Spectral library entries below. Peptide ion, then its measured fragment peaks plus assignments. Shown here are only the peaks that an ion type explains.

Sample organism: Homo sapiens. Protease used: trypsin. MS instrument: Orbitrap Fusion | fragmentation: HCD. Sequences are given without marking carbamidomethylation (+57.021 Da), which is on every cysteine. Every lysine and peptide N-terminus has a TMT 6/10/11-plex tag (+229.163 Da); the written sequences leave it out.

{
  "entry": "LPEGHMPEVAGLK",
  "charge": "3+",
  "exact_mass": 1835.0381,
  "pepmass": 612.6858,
  "peaks": {"167.09": [12, "internal GH-28"], "195.09": [3, "internal GH"], "199.11": [28, "internal PE-28"], "227.10": [55, "internal PE"], "230.17": [54, "intact tag"], "284.12": [3, "internal PEG"], "315.26": [15, "a1"], "326.13": [4, "internal GHM"], "326.17": [14, "internal PEV"], "343.25": [47, "b1"], "358.14": [6, "internal MPE"], "376.27": [46, "y1"], "382.22": [48, "b5^2"], "397.21": [4, "internal PEVA"], "421.18": [5, "internal PEGH"], "447.74": [6, "b6^2"], "471.79": [3, "y7^2"], "489.35": [14, "y2"], "541.35": [4, "a3"], "546.38": [51, "y3"], "560.78": [5, "b8^2"], "569.35": [22, "b3"], "598.37": [5, "a4"], "617.42": [63, "y4"], "626.37": [100, "b4"], "716.48": [30, "y5"], "735.43": [22, "a5"], "763.43": [41, "b5"], "845.52": [14, "y6"], "866.47": [6, "a6"], "894.47": [13, "b6"], "942.58": [37, "y7"], "1073.62": [3, "y8"]}
}
Confidence: 99%

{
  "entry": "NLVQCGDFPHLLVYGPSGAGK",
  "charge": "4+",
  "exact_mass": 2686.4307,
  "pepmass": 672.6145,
  "peaks": {"120.08": [21, "Imm-F"], "133.04": [4, "Imm-C(cam)"], "136.08": [33, "Imm-Y"], "155.08": [7, "internal GP"], "157.10": [13, "internal PS-28"], "167.08": [9, "internal PS-18"], "185.09": [8, "internal PS"], "207.12": [23, "internal PH-28"], "224.10": [13, "internal GPS-18"], "230.17": [22, "intact tag"], "235.12": [21, "internal PH"], "242.11": [7, "internal GPS"], "315.69": [4, "y5-18^2"], "333.09": [7, "internal CGD"], "344.21": [8, "b1"], "348.20": [5, "internal PHL"], "373.22": [12, "y6^2"], "376.27": [21, "y1"], "429.30": [4, "a2"], "433.30": [100, "y2"], "457.30": [25, "b2"], "461.14": [3, "internal QCGD"], "461.28": [4, "internal PHLL"], "504.33": [31, "y3"], "556.36": [27, "b3"], "561.35": [55, "y4"], "630.37": [6, "y5-18"], "648.39": [41, "y5"], "684.42": [17, "b4"], "690.84": [4, "b10-17^2"], "691.34": [4, "b10-17^2 iso1"], "699.34": [91, "b10^2"], "745.43": [6, "y6"], "755.89": [49, "b11^2"], "802.46": [7, "y7"], "812.43": [36, "b12^2"], "844.45": [4, "b5"], "861.96": [11, "b13^2"], "862.46": [16, "b13^2 iso1"], "972.00": [3, "b15^2"], "1016.50": [43, "b7"], "1135.58": [5, "a8"], "1163.57": [43, "b8"]}
}
Confidence: 99%

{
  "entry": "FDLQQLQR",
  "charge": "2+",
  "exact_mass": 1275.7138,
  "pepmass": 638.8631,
  "peaks": {"120.08": [14, "Imm-F"], "158.09": [7, "y1-17"], "175.12": [31, "y1"], "230.17": [100, "intact tag"], "286.15": [4, "y2-17"], "349.24": [3, "a1"], "492.26": [23, "b2"], "527.30": [3, "y4-17"], "544.33": [4, "y4"], "605.35": [14, "b3"], "705.41": [3, "a4"], "733.40": [17, "b4"], "785.46": [21, "y6"], "833.47": [5, "a5"], "861.47": [14, "b5"], "900.50": [8, "y7"], "974.55": [4, "b6"]}
}
Confidence: 99%

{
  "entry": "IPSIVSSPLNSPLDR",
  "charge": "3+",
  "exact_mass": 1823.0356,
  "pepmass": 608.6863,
  "peaks": {"157.10": [5, "internal PS-28"], "175.12": [46, "y1"], "183.15": [31, "internal PL-28"], "185.09": [11, "internal PS"], "201.12": [5, "internal SI"], "211.14": [13, "internal PL"], "230.17": [49, "intact tag"], "280.17": [10, "internal PSI-18"], "298.18": [9, "internal PSI"], "315.26": [23, "a1"], "325.19": [13, "internal PLN"], "343.25": [60, "b1"], "412.22": [8, "internal SPLN"], "483.25": [10, "y4-17"], "500.28": [26, "y4"], "509.33": [18, "b3-18"], "527.34": [65, "b3"], "587.31": [21, "y5"], "612.43": [36, "a4"], "622.41": [7, "b4-18"], "640.42": [100, "b4"], "701.36": [47, "y6"], "739.49": [12, "b5"], "808.51": [9, "b6-18"], "814.44": [25, "y7"], "826.52": [6, "b6"], "895.54": [8, "b7-18"], "911.49": [58, "y8"], "998.52": [7, "y9"], "1085.56": [25, "y10"]}
}
Confidence: 99%